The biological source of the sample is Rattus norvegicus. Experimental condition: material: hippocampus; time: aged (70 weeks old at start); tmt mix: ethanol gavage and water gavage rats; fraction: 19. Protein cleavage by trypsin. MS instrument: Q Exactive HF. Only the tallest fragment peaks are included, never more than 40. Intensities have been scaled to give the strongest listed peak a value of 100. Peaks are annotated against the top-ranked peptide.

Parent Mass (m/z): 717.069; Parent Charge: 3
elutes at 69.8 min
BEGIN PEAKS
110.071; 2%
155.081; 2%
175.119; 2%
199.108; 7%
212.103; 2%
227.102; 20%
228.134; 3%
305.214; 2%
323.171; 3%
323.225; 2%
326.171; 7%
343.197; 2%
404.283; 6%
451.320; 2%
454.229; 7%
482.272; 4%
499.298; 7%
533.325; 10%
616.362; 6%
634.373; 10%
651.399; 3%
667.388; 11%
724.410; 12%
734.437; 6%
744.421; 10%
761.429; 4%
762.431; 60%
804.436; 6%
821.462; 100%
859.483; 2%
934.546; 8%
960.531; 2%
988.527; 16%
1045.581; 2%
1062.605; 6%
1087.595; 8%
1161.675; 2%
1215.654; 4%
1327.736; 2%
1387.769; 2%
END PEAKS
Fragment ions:
155.081 → int. PG
175.119 → y1
199.108 → int. PE-CO
212.103 → int. PN
227.102 → int. PE
228.134 → int. VQ
305.214 → intact tag
323.171 → int. PGPA
326.171 → int. PEV
404.283 → b1
454.229 → int. QPEV
482.272 → y4-NH3
499.298 → y4
533.325 → b2
616.362 → b3-H2O
634.373 → b3
667.388 → y6
724.410 → y7
734.437 → a4
744.421 → b4-H2O
762.431 → b4
804.436 → y8-NH3
821.462 → y8
859.483 → b5
934.546 → y9
960.531 → a6
988.527 → b6
1045.581 → y10-NH3
1062.605 → y10
1087.595 → b7
1161.675 → y11
1215.654 → b8
1387.769 → y13
Candidates:
1) (tmtpro)-VETQPEVQLPGPAPNIR, probability 99%
Theoretical neutral mass: 2148.1864 Da; Matched intensity: 95%; Backbone bonds with an ion: 13 of 16; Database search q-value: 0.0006; Order not fixed by the main ion series: P12-A13, P14-I16